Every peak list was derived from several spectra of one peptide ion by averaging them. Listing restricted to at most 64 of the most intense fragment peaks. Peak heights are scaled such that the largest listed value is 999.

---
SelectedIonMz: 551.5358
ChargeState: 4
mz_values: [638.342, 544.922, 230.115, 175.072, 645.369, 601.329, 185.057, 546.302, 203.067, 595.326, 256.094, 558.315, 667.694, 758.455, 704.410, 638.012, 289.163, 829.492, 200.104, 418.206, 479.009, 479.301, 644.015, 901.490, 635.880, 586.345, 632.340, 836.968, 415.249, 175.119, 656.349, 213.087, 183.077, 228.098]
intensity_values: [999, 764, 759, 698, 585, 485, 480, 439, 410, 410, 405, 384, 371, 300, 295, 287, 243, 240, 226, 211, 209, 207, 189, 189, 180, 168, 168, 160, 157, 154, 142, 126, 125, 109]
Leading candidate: DSAQEAGHHVVDKAIVKENR - 99%
Chemical formula: C92H151N31O32 | Theoretical neutral mass: 2202.1141 Da | Cleavages seen: 15 of 19 | Source protein: Molybdenum cofactor biosynthesis protein B (moaB, P0AEZ9) | Protein positions: 35-54 | Taxon: Escherichia coli
Labelled peaks: 175.072 = a2 | 645.369 = y5 | 601.329 = y16+++ | 185.057 = b2-H2O | 546.302 = y4 | 203.067 = b2 | 256.094 = b3-H2O | 558.315 = y15+++ | 667.694 = y18+++ | 758.455 = y6 | 704.410 = y12++ | 289.163 = y2 | 829.492 = y7 | 200.104 = AQ internal | 418.206 = y3 | 479.301 = y8++ | 644.015 = y17+++ | 901.490 = y16++ | 635.880 = y11++ | 586.345 = y10++ | 836.968 = y15++ | 415.249 = y7++ | 175.119 = y1

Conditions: The biological source of the sample is Escherichia coli. The spectra were recorded with HCD fragmentation.